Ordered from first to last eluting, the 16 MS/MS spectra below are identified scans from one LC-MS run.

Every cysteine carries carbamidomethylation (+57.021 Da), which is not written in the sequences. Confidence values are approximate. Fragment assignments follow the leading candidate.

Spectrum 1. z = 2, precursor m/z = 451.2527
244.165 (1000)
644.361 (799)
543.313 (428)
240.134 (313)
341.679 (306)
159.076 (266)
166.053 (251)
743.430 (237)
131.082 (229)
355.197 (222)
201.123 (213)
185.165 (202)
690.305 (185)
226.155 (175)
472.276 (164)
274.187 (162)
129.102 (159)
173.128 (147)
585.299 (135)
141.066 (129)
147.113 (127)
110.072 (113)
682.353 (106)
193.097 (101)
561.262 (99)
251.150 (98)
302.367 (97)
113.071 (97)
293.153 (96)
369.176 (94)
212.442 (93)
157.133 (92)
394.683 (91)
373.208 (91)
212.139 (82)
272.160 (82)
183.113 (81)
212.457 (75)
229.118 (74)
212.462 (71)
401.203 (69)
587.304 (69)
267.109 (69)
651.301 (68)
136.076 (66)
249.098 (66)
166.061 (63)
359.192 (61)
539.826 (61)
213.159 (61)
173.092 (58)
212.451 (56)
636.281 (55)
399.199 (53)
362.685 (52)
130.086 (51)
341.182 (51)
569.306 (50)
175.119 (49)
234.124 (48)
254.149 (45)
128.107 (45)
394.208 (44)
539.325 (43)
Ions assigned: y1 (147.113); y2 (244.165); y3 (373.208); y4 (472.276); y5 (543.313); y5^2+ (272.160); y6 (644.361); y7 (743.430); b2 (159.076); b4 (359.192); y1-H2O (129.102); y1-NH3 (130.086); y2-H2O (226.155); y3-H2O (355.197); b2-H2O (141.066); b3-H2O (240.134); b4-H2O (341.182); a2 (131.082); int(TA) (173.092); int(TV-CO) (173.128); int(TV-H2O) (183.113); int(TV) (201.123); int(VE) (229.118); int(TAVE) (401.203)
Candidate peptides:
  GTVTAVEPK (99%)
Modified residues: none
Intensity explained: 59%
Backbone bonds with an ion: 7 of 8
Measured neutral mass: 900.491 Da

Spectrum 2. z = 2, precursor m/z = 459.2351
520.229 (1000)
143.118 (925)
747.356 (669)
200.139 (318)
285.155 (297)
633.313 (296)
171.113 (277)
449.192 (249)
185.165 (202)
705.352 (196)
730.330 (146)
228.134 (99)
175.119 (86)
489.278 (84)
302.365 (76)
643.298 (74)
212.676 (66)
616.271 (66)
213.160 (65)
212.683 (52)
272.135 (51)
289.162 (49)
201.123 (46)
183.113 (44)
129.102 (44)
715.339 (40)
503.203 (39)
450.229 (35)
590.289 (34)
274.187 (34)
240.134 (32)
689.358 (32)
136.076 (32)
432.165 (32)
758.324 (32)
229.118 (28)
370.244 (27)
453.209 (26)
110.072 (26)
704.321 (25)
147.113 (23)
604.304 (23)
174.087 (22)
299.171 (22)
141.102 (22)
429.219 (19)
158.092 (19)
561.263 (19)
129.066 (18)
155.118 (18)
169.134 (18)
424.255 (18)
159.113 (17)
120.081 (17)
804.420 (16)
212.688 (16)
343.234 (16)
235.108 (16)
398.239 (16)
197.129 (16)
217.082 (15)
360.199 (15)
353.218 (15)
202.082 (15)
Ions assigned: y1 (175.119); y2 (289.162); y3 (449.192); y4 (520.229); y5 (633.313); y6 (747.356); b2 (171.113); b3 (285.155); b4 (398.239); y1-NH3 (158.092); y2-NH3 (272.135); y3-NH3 (432.165); y4-NH3 (503.203); y6-NH3 (730.330); a2 (143.118); a4 (370.244); prec-H2O^2+ (450.229); int(IN-CO) (200.139); int(IN) (228.134); int(NIA) (299.171)
Candidate peptides:
  GINIACNR (99%)
Modified residues: only the fixed ones
Intensity explained: 73%
Backbone bonds with an ion: 6 of 7
Measured neutral mass: 916.456 Da

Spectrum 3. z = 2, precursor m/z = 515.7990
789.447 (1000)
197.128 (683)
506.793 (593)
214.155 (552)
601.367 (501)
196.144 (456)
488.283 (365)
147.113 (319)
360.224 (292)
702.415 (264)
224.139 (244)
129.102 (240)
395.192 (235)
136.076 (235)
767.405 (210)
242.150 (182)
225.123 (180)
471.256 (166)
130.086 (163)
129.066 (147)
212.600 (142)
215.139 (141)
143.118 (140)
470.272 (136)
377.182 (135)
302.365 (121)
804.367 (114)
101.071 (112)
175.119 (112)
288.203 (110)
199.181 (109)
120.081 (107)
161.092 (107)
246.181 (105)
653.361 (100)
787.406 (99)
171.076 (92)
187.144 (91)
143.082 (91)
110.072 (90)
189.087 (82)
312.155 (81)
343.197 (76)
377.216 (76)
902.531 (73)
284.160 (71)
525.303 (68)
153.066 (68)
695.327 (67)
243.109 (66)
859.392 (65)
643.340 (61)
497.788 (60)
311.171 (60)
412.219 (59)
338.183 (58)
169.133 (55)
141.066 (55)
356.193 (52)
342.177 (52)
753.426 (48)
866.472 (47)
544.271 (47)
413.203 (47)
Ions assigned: y1 (147.113); y2 (246.181); y3 (360.224); y4 (488.283); y5 (601.367); y6 (702.415); y7 (789.447); y8 (902.531); b2 (242.150); y1-H2O (129.102); y1-NH3 (130.086); y3-NH3 (343.197); y4-H2O (470.272); y4-NH3 (471.256); b2-H2O (224.139); b2-NH3 (225.123); b3-H2O (311.171); b3-NH3 (312.155); b4-H2O (412.219); b4-NH3 (413.203); b5-H2O (525.303); b6-H2O (653.361); b7-H2O (767.405); b8-H2O (866.472); a1 (101.071); a2 (214.155); prec-H2O^2+ (506.793); int(ST-CO) (161.092); int(ST-H2O) (171.076); int(TL-CO) (187.144); int(ST) (189.087); int(TL-H2O) (197.128); int(TL) (215.139); int(QN) (243.109); int(QNV) (342.177); int(LQN) (356.193)
Candidate peptides:
  QLSTLQNVK (99%)
Modified residues: none
Intensity explained: 71%
Backbone bonds with an ion: 8 of 8
Measured neutral mass: 1029.583 Da

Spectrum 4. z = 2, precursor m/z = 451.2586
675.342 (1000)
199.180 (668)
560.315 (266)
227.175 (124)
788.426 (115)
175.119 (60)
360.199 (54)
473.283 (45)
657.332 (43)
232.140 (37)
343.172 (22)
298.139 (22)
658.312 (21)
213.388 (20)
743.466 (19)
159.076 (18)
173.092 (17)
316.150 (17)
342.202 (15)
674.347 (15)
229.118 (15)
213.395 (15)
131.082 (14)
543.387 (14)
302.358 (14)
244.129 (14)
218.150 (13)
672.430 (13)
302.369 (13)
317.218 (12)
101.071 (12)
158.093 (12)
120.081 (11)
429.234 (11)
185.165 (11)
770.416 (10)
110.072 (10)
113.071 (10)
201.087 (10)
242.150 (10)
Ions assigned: y1 (175.119); y2 (232.140); y3 (360.199); y4 (473.283); y5 (560.315); y6 (675.342); y7 (788.426); b2 (227.175); b3 (342.202); b4 (429.234); y1-NH3 (158.093); y3-NH3 (343.172); y6-H2O (657.332); y6-NH3 (658.312); y7-H2O (770.416); a2 (199.180); int(ID) (229.118); int(LQ) (242.150); int(IDS-H2O) (298.139); int(IDS) (316.150); imm Q (101.071)
Candidate peptides:
  LIDSLQGR (99%)
Modified residues: none
Intensity explained: 91%
Backbone bonds with an ion: 7 of 7
Measured neutral mass: 900.503 Da

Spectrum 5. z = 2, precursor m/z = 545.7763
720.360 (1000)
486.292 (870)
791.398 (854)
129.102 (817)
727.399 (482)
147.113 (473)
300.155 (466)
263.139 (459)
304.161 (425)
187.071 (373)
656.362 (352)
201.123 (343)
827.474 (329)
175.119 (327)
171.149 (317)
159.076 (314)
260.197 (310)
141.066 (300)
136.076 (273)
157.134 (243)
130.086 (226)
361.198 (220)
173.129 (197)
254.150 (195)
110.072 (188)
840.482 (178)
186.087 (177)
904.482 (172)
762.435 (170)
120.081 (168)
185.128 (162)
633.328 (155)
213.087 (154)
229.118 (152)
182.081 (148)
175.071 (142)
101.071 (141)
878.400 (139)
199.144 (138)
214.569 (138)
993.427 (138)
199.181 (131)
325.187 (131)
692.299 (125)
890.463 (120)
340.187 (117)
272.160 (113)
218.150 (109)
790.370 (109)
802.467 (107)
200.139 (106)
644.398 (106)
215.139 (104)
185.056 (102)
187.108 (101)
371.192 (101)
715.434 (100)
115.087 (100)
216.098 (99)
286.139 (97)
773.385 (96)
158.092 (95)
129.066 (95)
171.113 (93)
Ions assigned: y1 (147.113); y2 (260.197); y4 (486.292); y5 (633.328); y6 (720.360); y7 (791.398); y8 (904.482); b2 (187.071); b3 (300.155); b4 (371.192); y1-H2O (129.102); y1-NH3 (130.086); y6-CH4SO (656.362); y7-CH4SO (727.399); y7-H2O (773.385); y8-CH4SO (840.482); a2 (159.076); a3 (272.160); int(PEL) (340.187)
Candidate peptides:
  ADLASM[+15.9949]PELK (99%)
Modified residues: oxidation on M6
Intensity explained: 49%
Backbone bonds with an ion: 7 of 9
Measured neutral mass: 1089.538 Da

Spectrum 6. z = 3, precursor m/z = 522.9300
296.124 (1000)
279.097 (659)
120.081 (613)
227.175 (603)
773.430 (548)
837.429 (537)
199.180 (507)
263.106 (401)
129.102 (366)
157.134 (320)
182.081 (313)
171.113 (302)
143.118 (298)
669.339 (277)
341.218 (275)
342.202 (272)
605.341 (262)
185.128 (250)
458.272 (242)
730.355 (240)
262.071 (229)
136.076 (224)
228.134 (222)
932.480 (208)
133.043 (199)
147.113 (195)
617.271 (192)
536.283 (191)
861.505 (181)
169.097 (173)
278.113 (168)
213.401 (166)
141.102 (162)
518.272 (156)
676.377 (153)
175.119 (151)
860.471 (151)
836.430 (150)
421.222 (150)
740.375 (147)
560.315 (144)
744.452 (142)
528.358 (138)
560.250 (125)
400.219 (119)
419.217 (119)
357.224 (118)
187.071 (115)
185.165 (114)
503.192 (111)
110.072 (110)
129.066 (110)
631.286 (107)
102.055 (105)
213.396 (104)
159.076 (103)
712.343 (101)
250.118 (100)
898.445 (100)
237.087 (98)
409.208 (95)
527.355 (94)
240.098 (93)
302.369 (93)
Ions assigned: y1 (175.119); y3 (421.222); y5 (669.339); y6 (740.375); y7 (837.429); y7^2+ (419.217); b2 (171.113); b5 (503.192); b6 (631.286); b7 (730.355); b9 (898.445); y3-CH4SO (357.224); y4-CH4SO (458.272); y5-CH4SO (605.341); y6-CH4SO (676.377); y7-CH4SO (773.430); b7-H2O (712.343); a2 (143.118); int(GDKV) (400.219); imm F (120.081); imm C(cam) (133.043)
Candidate peptides:
  LGCGDKVPAFTVM[+15.9949]R (99%)
Modified residues: oxidation on M13
Intensity explained: 34%
Backbone bonds with an ion: 8 of 13
Measured neutral mass: 1565.768 Da

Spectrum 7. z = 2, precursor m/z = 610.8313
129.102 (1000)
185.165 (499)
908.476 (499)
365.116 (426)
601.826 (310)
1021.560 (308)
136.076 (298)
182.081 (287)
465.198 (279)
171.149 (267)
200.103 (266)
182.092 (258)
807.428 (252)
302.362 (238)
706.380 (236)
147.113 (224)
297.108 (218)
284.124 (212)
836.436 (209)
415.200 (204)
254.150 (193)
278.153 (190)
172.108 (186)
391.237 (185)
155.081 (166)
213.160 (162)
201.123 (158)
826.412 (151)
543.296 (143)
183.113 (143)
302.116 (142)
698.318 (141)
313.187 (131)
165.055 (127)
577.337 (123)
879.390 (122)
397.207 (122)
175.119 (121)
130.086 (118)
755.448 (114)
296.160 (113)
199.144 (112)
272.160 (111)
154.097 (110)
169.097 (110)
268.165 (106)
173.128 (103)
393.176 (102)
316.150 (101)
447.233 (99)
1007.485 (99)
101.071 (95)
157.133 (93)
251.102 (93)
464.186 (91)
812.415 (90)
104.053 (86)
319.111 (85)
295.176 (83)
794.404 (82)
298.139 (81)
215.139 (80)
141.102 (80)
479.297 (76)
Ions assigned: y1 (147.113); y2 (278.153); y3 (391.237); y5 (577.337); y6 (706.380); y7 (807.428); y8 (908.476); y9 (1021.560); b2 (200.103); b3 (313.187); y1-H2O (129.102); y1-NH3 (130.086); b2-H2O (182.092); b3-H2O (295.176); b3-NH3 (296.160); b4-NH3 (397.207); b8-H2O (812.415); a1 (101.071); a2 (172.108); prec-H2O^2+ (601.826); int(ESV-H2O) (298.139); int(ESV) (316.150); imm M (104.053)
Candidate peptides:
  QAITTESVLMK (99%)
Modified residues: none
Intensity explained: 43%
Backbone bonds with an ion: 8 of 10
Measured neutral mass: 1219.648 Da

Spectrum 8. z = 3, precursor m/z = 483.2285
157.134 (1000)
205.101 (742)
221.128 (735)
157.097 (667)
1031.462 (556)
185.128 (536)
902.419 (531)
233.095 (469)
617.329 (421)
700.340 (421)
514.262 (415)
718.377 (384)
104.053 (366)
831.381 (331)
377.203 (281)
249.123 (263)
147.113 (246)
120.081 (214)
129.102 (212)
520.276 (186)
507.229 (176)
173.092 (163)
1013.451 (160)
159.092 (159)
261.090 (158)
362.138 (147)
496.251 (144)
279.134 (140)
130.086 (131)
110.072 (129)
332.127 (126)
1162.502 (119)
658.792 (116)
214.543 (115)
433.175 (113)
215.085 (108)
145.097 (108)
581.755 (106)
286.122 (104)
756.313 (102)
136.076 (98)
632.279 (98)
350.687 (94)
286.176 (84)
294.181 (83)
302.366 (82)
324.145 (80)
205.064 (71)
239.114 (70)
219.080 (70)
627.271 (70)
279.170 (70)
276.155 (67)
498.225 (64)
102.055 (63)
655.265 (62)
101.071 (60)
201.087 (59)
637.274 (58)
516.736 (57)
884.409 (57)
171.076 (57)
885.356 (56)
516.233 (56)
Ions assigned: y1 (147.113); y2 (276.155); y3 (377.203); y4 (514.262); y5 (700.340); y6 (831.381); y7 (902.419); y8 (1031.462); y8^2+ (516.233); y9 (1162.502); y9^2+ (581.755); y10^2+ (632.279); b2 (185.128); b3 (286.176); y1-H2O (129.102); y1-NH3 (130.086); y4-H2O (496.251); y4-NH3^2+ (249.123); y7-H2O (884.409); y8-H2O (1013.451); y8-H2O^2+ (507.229); y11-H2O^2+ (658.792); a2 (157.134); int(AT-CO) (145.097); int(AT) (173.092); int(EA) (201.087); int(TM-CO) (205.101); int(TM-H2O) (215.085); int(TM) (233.095); int(HT) (239.114); int(ME) (261.090); int(WH) (324.145); int(MEA) (332.127); int(TME) (362.138); int(ATME) (433.175); imm E (102.055); imm M (104.053); imm H (110.072); imm W (159.092); y8^2+ isotope (516.736)
Candidate peptides:
  LATMEAMWHTEK (99%)
Modified residues: none
Intensity explained: 69%
Backbone bonds with an ion: 10 of 11
Measured neutral mass: 1446.664 Da

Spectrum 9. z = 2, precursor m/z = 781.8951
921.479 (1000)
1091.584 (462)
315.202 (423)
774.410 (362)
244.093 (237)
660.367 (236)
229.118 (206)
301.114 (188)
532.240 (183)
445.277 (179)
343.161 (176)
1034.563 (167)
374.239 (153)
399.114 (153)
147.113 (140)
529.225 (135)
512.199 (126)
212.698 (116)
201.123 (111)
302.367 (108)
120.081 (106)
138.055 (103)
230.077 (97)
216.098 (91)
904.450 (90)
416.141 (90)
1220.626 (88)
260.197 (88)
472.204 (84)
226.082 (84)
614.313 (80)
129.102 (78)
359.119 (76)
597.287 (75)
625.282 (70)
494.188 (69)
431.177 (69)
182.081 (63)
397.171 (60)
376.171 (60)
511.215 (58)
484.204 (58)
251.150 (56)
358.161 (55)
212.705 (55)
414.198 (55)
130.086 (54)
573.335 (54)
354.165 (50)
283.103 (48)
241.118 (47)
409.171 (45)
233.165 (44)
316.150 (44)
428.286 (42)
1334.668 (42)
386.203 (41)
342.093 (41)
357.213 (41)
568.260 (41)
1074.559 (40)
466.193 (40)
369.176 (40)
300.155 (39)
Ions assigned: y1 (147.113); y2 (260.197); y3 (374.239); y4 (445.277); y5 (573.335); y6 (660.367); y7 (774.410); y8 (921.479); y9 (1034.563); y10 (1091.584); y11 (1220.626); y12 (1334.668); b2 (229.118); b3 (343.161); b4 (472.204); b5 (529.225); y1-H2O (129.102); y1-NH3 (130.086); y3-NH3 (357.213); y8-NH3 (904.450); y10-NH3 (1074.559); b5-H2O (511.215); b5-NH3 (512.199); b6-NH3 (625.282); a2 (201.123); int(SQ) (216.098); int(NE-H2O) (226.082); int(DN) (230.077); int(NE) (244.093); int(NEG-H2O) (283.103); int(EGI) (300.155); int(NEG) (301.114); int(DNE) (359.119); int(NEGI) (414.198); int(DNEG) (416.141); imm F (120.081)
Candidate peptides:
  LDNEGIFNSQANLK (99%)
Modified residues: none
Intensity explained: 70%
Backbone bonds with an ion: 12 of 13
Measured neutral mass: 1561.776 Da

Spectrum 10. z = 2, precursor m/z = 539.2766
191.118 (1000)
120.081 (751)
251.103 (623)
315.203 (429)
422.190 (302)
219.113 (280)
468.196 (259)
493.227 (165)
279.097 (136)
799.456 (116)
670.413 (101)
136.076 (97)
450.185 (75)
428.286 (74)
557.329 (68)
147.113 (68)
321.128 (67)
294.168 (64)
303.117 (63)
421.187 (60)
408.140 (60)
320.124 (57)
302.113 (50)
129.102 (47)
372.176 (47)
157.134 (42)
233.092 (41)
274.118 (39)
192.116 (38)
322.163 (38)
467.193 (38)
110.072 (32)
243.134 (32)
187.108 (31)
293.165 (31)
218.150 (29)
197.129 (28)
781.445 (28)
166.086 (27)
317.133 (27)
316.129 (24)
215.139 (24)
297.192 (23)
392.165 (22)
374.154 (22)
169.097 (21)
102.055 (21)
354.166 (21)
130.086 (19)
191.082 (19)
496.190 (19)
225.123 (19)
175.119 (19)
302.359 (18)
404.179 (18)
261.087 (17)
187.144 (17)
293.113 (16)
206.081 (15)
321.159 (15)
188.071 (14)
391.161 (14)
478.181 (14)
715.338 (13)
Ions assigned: y1 (147.113); y2 (218.150); y3 (315.203); y4 (428.286); y5 (557.329); y6 (670.413); y7 (799.456); b2 (279.097); b3 (408.140); y1-H2O (129.102); y1-NH3 (130.086); y3-H2O (297.192); y7-H2O (781.445); b2-H2O (261.087); a2 (251.103); int(EIE-H2O) (354.166); int(EIE) (372.176); imm E (102.055); imm Y (136.076)
Candidate peptides:
  DYEIEIPAK (99%)
Modified residues: none
Intensity explained: 34%
Backbone bonds with an ion: 7 of 8
Measured neutral mass: 1076.539 Da

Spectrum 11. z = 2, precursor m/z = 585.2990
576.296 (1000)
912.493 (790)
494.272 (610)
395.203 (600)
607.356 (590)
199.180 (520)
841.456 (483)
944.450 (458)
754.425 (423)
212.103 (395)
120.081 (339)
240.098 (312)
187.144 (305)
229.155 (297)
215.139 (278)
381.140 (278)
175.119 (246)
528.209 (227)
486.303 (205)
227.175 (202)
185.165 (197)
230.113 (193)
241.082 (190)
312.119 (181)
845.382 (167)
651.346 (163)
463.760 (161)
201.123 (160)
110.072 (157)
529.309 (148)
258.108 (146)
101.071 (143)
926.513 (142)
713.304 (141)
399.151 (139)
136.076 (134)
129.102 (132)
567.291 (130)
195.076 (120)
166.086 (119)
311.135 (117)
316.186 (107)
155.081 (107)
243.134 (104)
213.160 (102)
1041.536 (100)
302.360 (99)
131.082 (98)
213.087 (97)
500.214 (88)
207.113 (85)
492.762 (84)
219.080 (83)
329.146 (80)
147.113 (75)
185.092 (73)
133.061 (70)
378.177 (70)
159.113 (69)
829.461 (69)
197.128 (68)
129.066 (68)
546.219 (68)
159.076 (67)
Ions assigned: y1 (175.119); y3 (395.203); y4 (494.272); y5 (607.356); y6 (754.425); y7 (841.456); y8 (912.493); y9 (1041.536); b2 (258.108); b3 (329.146); y3-NH3 (378.177); b2-H2O (240.098); b2-NH3 (241.082); b3-H2O (311.135); b3-NH3 (312.119); b4-NH3 (399.151); b5-NH3 (546.219); a1 (101.071); a2 (230.113); prec-H2O^2+ (576.296); int(AS-CO) (131.082); int(AS) (159.076); int(LV-CO) (185.165); int(LV) (213.160); imm F (120.081); imm Y (136.076)
Candidate peptides:
  QEASFLVGYR (99%)
Modified residues: none
Intensity explained: 54%
Backbone bonds with an ion: 8 of 9
Measured neutral mass: 1168.583 Da

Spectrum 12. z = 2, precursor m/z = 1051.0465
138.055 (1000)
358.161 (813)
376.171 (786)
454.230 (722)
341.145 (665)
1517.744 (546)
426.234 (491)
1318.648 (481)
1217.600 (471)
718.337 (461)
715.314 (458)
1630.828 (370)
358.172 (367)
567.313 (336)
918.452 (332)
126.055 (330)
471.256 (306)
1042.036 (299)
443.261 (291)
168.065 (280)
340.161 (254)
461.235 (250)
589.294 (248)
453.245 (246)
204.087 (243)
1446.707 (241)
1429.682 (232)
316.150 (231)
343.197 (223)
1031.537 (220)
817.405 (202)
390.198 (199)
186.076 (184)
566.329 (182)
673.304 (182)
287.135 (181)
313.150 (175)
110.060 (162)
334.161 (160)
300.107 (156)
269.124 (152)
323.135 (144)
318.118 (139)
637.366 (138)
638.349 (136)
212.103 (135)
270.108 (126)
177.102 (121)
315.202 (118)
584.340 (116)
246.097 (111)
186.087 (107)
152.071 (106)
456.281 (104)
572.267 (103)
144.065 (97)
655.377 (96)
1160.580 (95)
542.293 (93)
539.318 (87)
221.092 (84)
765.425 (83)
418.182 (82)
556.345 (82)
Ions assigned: y3 (390.198); y4 (461.235); y5 (589.294); y6 (718.337); y7 (817.405); y8 (918.452); y9 (1031.537); y10 (1160.580); y11 (1217.600); y12 (1318.648); y13 (1446.707); y14 (1517.744); y15 (1630.828); b2 (186.087); b3 (287.135); b4 (358.172); b5 (471.256); b6 (584.340); b7 (655.377); y5-NH3 (572.267); y13-NH3 (1429.682); b3-H2O (269.124); b3-NH3 (270.108); b4-H2O (340.161); b4-NH3 (341.145); b5-H2O (453.245); b5-NH3 (454.230); b6-H2O (566.329); b6-NH3 (567.313); b7-H2O (637.366); b7-NH3 (638.349); b8-H2O (765.425); a5 (443.261); a6 (556.345); prec-H2O^2+ (1042.036); int(GTAI) (343.197)
Candidate peptides:
  QGTAILAQTGELTVEQANEK (99%)
Modified residues: none
Intensity explained: 57%
Backbone bonds with an ion: 16 of 19
Measured neutral mass: 2100.078 Da

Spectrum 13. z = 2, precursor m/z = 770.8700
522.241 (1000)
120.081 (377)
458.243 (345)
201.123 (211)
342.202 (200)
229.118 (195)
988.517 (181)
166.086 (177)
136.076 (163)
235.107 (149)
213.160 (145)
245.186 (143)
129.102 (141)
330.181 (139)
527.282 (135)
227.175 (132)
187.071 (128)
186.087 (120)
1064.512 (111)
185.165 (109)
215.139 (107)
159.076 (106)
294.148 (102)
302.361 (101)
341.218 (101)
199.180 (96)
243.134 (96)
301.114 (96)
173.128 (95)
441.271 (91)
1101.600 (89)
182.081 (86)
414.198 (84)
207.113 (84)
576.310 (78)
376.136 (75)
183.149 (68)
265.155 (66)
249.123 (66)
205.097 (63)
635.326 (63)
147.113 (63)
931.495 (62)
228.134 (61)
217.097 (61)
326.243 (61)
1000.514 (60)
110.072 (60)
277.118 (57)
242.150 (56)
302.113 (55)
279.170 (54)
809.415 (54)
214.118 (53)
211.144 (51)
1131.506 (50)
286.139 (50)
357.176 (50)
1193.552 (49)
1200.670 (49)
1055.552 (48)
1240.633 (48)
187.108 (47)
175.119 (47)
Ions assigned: y1 (147.113); y2 (294.148); y4 (522.241); y5 (635.326); y10 (1064.512); y11 (1193.552); b2 (235.107); y1-H2O (129.102); y2-NH3 (277.118); y4-CH4SO (458.243); y10-CH4SO (1000.514); b2-H2O (217.097); b3-H2O (330.181); a2 (207.113); int(LEGG) (357.176); int(PMM[+15.9949]) (376.136); imm F (120.081)
Candidate peptides:
  FSLEGGDSLIPMM[+15.9949]K (95%)
  FSLEGGDSLIPM[+15.9949]MK (5%)
Modified residues: oxidation on M13
Intensity explained: 40%
Backbone bonds with an ion: 7 of 13
Measured neutral mass: 1539.725 Da

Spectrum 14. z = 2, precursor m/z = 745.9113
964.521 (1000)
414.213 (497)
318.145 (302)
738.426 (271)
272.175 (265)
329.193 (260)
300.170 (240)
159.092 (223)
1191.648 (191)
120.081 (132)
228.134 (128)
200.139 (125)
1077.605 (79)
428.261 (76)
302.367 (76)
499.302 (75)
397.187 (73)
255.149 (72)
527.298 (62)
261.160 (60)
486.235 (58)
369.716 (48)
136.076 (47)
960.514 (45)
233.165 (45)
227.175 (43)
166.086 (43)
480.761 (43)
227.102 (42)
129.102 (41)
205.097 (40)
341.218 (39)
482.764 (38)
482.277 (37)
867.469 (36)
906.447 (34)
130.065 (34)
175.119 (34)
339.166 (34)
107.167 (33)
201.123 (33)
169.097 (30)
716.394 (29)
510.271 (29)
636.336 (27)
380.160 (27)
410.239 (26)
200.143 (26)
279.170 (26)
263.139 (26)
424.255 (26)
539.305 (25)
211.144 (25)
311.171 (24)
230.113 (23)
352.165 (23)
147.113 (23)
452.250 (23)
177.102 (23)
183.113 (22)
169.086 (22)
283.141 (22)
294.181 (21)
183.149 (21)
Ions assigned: y1 (175.119); y3 (329.193); y4 (428.261); y7 (738.426); y7^2+ (369.716); y8 (867.469); y9 (964.521); y9^2+ (482.764); y10 (1077.605); y10^2+ (539.305); y11 (1191.648); b2 (300.170); b3 (414.213); b4 (527.298); b3-NH3 (397.187); b4-NH3 (510.271); a2 (272.175); a4 (499.302); int(LP-CO) (183.149); int(LN-CO) (200.139); int(LP) (211.144); int(PE) (227.102); int(LN) (228.134); int(PNV) (311.171); int(LNL) (341.218); int(PNVV) (410.239); int(PEPNVV) (636.336); imm W (159.092)
Candidate peptides:
  WLNLPEPNVVPGR (99%)
Modified residues: none
Intensity explained: 71%
Backbone bonds with an ion: 8 of 12
Measured neutral mass: 1489.808 Da

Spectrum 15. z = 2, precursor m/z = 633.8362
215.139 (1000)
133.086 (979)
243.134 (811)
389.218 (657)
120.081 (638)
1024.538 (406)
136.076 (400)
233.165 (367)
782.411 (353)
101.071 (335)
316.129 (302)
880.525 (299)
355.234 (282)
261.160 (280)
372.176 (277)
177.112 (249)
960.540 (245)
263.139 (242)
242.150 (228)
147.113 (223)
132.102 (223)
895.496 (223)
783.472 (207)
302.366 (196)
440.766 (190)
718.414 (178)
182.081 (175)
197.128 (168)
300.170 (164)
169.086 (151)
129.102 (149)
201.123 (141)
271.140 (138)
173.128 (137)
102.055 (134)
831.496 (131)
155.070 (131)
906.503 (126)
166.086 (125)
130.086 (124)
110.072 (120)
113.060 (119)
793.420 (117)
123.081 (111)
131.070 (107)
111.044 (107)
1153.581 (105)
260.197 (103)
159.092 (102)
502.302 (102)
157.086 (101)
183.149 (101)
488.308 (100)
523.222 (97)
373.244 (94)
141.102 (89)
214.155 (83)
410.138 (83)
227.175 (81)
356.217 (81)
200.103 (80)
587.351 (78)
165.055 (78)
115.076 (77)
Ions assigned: y1 (147.113); y2 (260.197); y4 (488.308); y6 (782.411); y7 (895.496); y8 (1024.538); y9 (1153.581); b2 (243.134); b3 (372.176); y1-H2O (129.102); y1-NH3 (130.086); y6-CH4SO (718.414); y7-CH4SO (831.496); y8-CH4SO (960.540); a2 (215.139); int(FM[+15.9949]D) (410.138); int(LFM[+15.9949]D) (523.222); imm E (102.055); imm F (120.081)
Candidate peptides:
  LEELFM[+15.9949]DLIK (99%)
Modified residues: oxidation on M6
Intensity explained: 38%
Backbone bonds with an ion: 7 of 9
Measured neutral mass: 1265.658 Da

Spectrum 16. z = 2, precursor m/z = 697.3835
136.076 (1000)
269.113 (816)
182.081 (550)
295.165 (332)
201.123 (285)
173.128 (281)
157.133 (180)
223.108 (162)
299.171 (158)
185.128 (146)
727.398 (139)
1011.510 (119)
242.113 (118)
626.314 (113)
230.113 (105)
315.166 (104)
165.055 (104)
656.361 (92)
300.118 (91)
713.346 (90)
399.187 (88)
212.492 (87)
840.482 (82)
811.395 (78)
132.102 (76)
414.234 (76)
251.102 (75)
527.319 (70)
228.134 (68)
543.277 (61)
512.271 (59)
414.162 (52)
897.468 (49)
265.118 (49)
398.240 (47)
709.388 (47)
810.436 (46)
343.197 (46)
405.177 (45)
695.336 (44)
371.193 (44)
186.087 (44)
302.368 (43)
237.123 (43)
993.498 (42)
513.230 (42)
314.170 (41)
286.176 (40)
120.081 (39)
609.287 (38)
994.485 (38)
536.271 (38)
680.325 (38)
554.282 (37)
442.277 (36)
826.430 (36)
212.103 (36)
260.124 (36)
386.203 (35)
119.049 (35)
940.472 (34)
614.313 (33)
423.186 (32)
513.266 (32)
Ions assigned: y1 (132.102); y2 (295.165); y5 (554.282); b2 (185.128); b3 (286.176); b4 (414.234); b5 (527.319); b6 (656.361); b7 (727.398); b8 (840.482); y5-H2O (536.271); b7-H2O (709.388); a2 (157.133); int(TGT-H2O) (242.113); int(TGT) (260.124); int(IEA) (314.170); int(ITQ) (343.197); int(QIE) (371.193); int(TGTY) (423.186); imm Y (136.076)
Candidate peptides:
  AITQIEAITGTYL (99%)
Modified residues: none
Intensity explained: 37%
Backbone bonds with an ion: 9 of 12
Measured neutral mass: 1392.752 Da

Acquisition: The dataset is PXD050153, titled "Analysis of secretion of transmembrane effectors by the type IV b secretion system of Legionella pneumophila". Taxon: Legionella pneumophila. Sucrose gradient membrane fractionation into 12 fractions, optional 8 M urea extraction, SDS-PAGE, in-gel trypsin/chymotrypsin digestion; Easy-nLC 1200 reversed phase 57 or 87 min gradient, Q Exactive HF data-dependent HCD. The peptides come from proteins digested with trypsin. Dissociation method: HCD.